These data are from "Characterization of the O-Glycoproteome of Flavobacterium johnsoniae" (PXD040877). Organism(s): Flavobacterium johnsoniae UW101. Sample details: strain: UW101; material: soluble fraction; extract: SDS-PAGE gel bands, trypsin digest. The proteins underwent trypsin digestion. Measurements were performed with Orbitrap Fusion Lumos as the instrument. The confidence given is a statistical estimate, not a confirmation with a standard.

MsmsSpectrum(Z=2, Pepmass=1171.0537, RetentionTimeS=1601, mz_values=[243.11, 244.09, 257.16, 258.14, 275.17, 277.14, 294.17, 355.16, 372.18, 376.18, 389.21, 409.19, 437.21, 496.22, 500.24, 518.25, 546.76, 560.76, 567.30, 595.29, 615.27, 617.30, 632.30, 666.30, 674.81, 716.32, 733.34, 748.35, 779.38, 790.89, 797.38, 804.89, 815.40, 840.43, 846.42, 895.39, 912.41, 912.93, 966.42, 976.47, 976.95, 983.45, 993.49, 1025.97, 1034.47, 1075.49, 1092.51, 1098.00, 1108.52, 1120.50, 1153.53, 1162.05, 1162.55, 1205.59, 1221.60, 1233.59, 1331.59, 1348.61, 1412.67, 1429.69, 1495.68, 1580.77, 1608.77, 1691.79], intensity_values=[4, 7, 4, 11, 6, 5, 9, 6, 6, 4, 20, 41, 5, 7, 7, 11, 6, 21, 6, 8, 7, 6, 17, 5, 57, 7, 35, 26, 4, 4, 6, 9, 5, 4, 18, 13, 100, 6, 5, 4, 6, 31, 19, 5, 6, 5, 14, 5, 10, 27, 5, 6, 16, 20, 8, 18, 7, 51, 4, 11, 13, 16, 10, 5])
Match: RHDSVTTDAHLDFITNENQK
Assignment confidence: very strong, 99%
Formula: C98H153N31O36
Calculated mass: 2340.1095 Da
Share of listed intensity explained: 92%
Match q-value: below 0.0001
Species: Flavobacterium johnsoniae
Measured neutral mass: 2340.093 Da
Ions assigned: int(NQ) at 243.11, int(NE) at 244.09, y2-H2O at 257.16, y2-NH3 at 258.14, y2 at 275.17, b2-NH3 at 277.14, b2 at 294.17, y3-NH3 at 372.18, int(LDF) at 376.18, y3 at 389.21, b3 at 409.19, int(DAHL) at 437.21, b4 at 496.22, y4-H2O at 500.24, y4 at 518.25, b10++ at 560.76, a5 at 567.30, b5 at 595.29, y5-NH3 at 615.27, b11++ at 617.30, y5 at 632.30, b12-NH3++ at 666.30, b12++ at 674.81, y6-NH3 at 716.32, y6 at 733.34, b13++ at 748.35, b7-H2O at 779.38, b7 at 797.38, b14++ at 804.89, b8-NH3 at 895.39, b8 at 912.41, b9-NH3 at 966.42, y8-NH3 at 976.47, b17++ at 976.95, b9 at 983.45, y8 at 993.49, a10 at 1092.51, b19++ at 1098.00, y9 at 1108.52, b10 at 1120.50, p-H2O++ at 1162.05, p-NH3++ at 1162.55, a11 at 1205.59, y10 at 1221.60, b11 at 1233.59, b12-NH3 at 1331.59, b12 at 1348.61, y12-NH3 at 1412.67, y12 at 1429.69, b13 at 1495.68, a14 at 1580.77, b14 at 1608.77, b15-H2O at 1691.79